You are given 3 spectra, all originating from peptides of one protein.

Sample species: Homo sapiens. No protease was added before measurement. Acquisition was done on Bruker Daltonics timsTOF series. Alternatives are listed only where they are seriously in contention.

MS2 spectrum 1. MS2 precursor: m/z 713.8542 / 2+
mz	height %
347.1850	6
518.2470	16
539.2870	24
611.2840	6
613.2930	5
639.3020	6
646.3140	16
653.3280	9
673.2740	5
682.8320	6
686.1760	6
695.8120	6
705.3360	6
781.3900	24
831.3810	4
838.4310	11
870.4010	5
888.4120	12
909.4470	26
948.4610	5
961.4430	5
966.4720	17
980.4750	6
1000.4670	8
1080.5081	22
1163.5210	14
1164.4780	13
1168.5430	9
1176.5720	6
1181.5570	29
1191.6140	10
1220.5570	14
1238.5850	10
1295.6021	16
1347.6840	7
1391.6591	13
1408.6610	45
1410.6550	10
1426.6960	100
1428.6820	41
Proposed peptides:
  GPREVGGQGAGNTGGL | 0.99
Peak annotations: 1426.6960 = prec, 1181.5570 = b13, 909.4470 = b10, 781.3900 = b8, 539.2870 = b5, 1080.5081 = b12, 966.4720 = b11, 518.2470 = y6, 1295.6021 = b15, 646.3140 = y8, 1163.5210 = b13-H2O, 1220.5570 = b14-H2O, 888.4120 = y11, 838.4310 = b9, 1238.5850 = b14, 653.3280 = b7, 611.2840 = b14-NH3++, 639.3020 = b15-H2O++, 705.3360 = prec-NH3++, 347.1850 = y4, 948.4610 = b11-H2O, 870.4010 = y11-H2O, 831.3810 = y10

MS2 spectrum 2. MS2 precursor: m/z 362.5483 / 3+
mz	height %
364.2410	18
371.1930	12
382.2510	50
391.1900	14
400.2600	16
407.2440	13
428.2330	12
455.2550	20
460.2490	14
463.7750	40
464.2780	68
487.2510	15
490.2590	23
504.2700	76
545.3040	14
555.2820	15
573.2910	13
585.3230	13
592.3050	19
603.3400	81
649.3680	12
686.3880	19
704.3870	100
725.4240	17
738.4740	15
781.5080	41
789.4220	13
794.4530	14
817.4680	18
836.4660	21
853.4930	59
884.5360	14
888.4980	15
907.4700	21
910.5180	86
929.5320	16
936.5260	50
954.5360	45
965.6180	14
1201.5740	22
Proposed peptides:
  RPKTVRDTL | 0.95
Peak annotations: 704.3870 = y6, 603.3400 = y5, 504.2700 = y4, 853.4930 = b7, 936.5260 = b8-H2O, 382.2510 = b3, 954.5360 = b8, 836.4660 = b7-NH3, 364.2410 = b3-H2O, 929.5320 = y8, 738.4740 = b6, 487.2510 = y4-NH3, 585.3230 = y5-H2O

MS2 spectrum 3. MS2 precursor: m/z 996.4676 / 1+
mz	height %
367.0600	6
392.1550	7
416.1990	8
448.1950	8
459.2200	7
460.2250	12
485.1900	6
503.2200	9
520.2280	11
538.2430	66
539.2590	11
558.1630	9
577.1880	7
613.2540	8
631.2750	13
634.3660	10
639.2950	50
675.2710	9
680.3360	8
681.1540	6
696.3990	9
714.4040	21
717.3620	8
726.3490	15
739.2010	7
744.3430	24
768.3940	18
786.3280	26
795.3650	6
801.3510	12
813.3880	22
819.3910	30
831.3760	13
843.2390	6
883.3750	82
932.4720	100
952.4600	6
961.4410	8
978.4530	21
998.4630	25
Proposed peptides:
  IPM[Oxidation]TPTSSF | 0.98
Peak annotations: 932.4720 = prec-CH4SO, 883.3750 = y8, 538.2430 = y5, 639.2950 = y6, 786.3280 = y7, 744.3430 = b7, 813.3880 = b8-H2O, 978.4530 = prec-H2O, 726.3490 = b7-H2O, 831.3760 = b8, 631.2750 = internal PM[Oxidation]TPTS, 520.2280 = y5-H2O, 459.2200 = b4

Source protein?
Interferon regulatory factor 2-binding protein 2 (IRF2BP2, Q7Z5L9).

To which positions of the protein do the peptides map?
RPKTVRDTL (301-309), IPMTPTSSF (389-397), GPREVGGQGAGNTGGL (470-485).

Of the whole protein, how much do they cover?
The coverage comes to 34 of 587 residues, or 6%.